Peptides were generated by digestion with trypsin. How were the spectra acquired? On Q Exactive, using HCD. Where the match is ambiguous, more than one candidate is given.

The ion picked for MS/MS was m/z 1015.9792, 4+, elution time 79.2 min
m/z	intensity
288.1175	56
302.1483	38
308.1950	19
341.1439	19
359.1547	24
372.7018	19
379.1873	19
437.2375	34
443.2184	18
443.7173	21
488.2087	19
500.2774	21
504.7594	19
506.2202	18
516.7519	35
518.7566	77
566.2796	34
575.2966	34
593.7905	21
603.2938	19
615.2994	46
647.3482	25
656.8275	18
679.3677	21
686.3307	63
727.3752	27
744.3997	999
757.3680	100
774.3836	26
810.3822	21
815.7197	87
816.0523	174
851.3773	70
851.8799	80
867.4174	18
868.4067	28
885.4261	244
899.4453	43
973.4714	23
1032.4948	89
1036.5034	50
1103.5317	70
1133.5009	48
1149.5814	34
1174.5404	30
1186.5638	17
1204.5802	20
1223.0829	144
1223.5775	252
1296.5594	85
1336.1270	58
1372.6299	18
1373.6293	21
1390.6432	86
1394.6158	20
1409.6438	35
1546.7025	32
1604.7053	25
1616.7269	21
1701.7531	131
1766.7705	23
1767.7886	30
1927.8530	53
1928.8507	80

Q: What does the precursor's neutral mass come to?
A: Taking the proton mass 1.00728 off the m/z and then multiplying by 4 gives 4059.888 Da.

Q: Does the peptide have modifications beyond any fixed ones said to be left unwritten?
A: Yes. Modification list: carbamidomethylation on C27.

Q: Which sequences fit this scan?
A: KEIEDAAQFATADPEPPLEELGYHIYC(cam)NDPPFEVR
Estimated confidence: confident, 99%
Alternative assignments: n/a

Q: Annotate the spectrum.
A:
mz,ion
288.1175,internal TAD
308.1950,internal PPL
359.1547,internal ATAD
372.7018,y6²⁺
379.1873,b7²⁺
437.2375,internal EPPL
443.2184,b8²⁺
516.7519,b9²⁺
566.2796,internal PPLEE
593.7905,b11-H2O²⁺
615.2994,b5
647.3482,y5
679.3677,internal PPLEEL
686.3307,b6
727.3752,y6-NH3
744.3997,y6
757.3680,b7
815.7197,y20³⁺
816.0523,y20³⁺ M+1
867.4174,b8-H2O
868.4067,b8-NH3
885.4261,b8
973.4714,y8
1032.4948,b9
1103.5317,b10
1133.5009,y9
1174.5404,y19²⁺
1186.5638,b11-H2O
1204.5802,b11
1223.0829,y20²⁺
1223.5775,y20²⁺ M+1
1296.5594,y10
1336.1270,y22²⁺
1372.6299,b13-H2O
1373.6293,b13-NH3
1390.6432,b13
1409.6438,y11
1546.7025,y12
1616.7269,b15
1766.7705,y14
1767.7886,y14 M+1

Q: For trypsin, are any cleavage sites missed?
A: The count is 1, after K1.

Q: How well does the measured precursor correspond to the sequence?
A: Taking 1015.9782 as the calculated m/z, the error equals +1.0 ppm.

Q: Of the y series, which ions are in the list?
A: y5, y6, y8, y9, y10, y11, y12, y14, y19, y20 and y22.